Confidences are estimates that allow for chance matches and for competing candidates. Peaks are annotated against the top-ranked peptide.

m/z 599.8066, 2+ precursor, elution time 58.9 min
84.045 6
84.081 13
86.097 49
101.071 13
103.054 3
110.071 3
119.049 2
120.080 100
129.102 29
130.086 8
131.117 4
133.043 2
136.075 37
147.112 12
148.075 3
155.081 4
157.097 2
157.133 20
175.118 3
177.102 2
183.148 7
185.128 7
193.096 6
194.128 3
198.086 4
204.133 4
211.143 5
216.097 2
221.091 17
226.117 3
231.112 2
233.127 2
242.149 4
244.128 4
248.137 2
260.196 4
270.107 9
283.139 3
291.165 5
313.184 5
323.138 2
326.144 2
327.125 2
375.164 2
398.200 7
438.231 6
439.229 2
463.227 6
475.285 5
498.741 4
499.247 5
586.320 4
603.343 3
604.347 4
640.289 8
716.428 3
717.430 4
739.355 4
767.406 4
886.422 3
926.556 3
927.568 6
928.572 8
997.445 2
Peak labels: 84.045 (immonium Q-NH3) | 84.081 (immonium K-NH3) | 86.097 (immonium L/I) | 101.071 (immonium Q) | 120.080 (immonium F) | 129.102 (y1-H2O) | 130.086 (y1-NH3) | 147.112 (y1) | 157.133 (a2) | 185.128 (b2) | 204.133 (y2) | 242.149 (IQ internal) | 291.165 (y3) | 313.184 (b3) | 438.231 (y4) | 498.741 (y9-H2O²⁺) | 640.289 (y6) | 739.355 (y7) | 886.422 (y8) | 997.445 (y9-NH3)
Sequence: AIQFVSDFSGK (confidence 0.99)
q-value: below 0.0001
From protein: Uncharacterized protein (NITMOv2_0666, A0A0K2G911)
Species: Nitrospira moscoviensis
Neutral mass: 1197.599 Da
Order not fixed by the main ion series: A1-I2, S6-D7

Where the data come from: The sample is from Nitrospira moscoviensis. Experimental condition: run type: fraction series; strain: M-1; genome: NZ_CP011801.1; material: cells; medium: NOB mineral salts medium with nitrite; setting: membrane bioreactor, steady state; extract: soluble protein fraction, high pH reversed-phase fractionated; fraction: high pH fraction 6. enzyme=trypsin. Data acquired on Q Exactive.